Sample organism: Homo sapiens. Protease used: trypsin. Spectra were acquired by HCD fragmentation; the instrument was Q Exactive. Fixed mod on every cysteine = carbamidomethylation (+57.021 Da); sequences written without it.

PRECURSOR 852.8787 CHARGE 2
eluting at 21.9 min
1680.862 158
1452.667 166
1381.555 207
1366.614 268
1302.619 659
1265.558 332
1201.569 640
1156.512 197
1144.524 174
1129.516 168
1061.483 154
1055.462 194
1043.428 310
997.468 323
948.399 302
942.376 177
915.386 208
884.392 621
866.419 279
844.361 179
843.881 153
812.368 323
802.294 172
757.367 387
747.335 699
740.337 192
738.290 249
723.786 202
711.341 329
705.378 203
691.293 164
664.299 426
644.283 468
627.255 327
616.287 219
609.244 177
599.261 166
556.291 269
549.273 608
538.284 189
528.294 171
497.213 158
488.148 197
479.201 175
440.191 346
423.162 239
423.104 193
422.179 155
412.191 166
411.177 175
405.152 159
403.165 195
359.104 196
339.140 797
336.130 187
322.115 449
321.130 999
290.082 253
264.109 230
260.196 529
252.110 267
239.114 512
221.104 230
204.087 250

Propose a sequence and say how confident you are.
SNHTGFLHM(+15.99)DCEIK
Estimated confidence: 99%
Other possibilities: nothing close

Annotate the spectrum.
260.196: y2+ | 549.273: y4+ | 664.299: y5+ | 948.399: y7+ | 1061.483: y8+ | 1265.558: y10+ | 1366.614: y11+ | 339.140: b3+ | 440.191: b4+ | 497.213: b5+ | 644.283: b6+ | 757.367: b7+ | 747.335: y6-CH4SO+ | 884.392: y7-CH4SO+ | 1201.569: y10-CH4SO+ | 1302.619: y11-CH4SO+ | 321.130: b3-H2O+ | 322.115: b3-NH3+ | 422.179: b4-H2O+ | 423.162: b4-NH3+ | 479.201: b5-H2O+ | 627.255: b6-NH3+ | 740.337: b7-NH3+ | 616.287: a6+ | 843.881: prec-H2O++ | 844.361: prec-NH3++ | 221.104: int(HT-H2O) | 239.114: int(HT) | 252.110: int(NH) | 290.082: int(CE) | 403.165: int(CEI) | 423.104: int(M(+15.99)DC)

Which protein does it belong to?
Inactive rhomboid protein 2 (RHBDF2, Q6PJF5), residues 583 to 596.

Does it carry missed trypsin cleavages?
Zero missed sites.